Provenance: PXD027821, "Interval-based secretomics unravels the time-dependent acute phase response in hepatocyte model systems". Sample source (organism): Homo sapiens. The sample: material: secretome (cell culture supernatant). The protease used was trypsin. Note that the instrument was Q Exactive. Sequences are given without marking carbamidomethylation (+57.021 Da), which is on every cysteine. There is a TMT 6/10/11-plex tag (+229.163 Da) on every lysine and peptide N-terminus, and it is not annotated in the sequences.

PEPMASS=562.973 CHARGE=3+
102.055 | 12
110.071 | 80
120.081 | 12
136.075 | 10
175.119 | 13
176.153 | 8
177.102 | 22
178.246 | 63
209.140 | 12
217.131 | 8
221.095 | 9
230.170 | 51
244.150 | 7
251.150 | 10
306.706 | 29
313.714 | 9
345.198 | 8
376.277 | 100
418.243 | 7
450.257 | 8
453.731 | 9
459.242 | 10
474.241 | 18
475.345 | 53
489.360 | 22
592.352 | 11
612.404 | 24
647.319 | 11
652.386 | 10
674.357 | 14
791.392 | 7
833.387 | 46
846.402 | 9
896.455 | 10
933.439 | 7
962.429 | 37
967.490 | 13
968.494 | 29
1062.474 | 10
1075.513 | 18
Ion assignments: 376.277 is y1 +K, 475.345 is y2 +V, 612.404 is y3 +H, 306.706 is y3^2, 459.242 is b2 +ND, 647.319 is b4 +ST, 833.387 is b6 +AD, 962.429 is b7 +E, 1075.513 is b8 +L, 251.150 is int(LH), 102.055 is immonium E, 110.071 is immonium H, 230.170 is intact tag
Shortlist:
#1 NDSTADELHVK [high]
Modified residues: only the fixed ones; Matched intensity: 57%; Protein: Coiled-coil domain-containing protein R3HCC1L (R3HCC1L, Q7Z5L2); Order taken from the database: N1-D2, S3-T4, A5-D6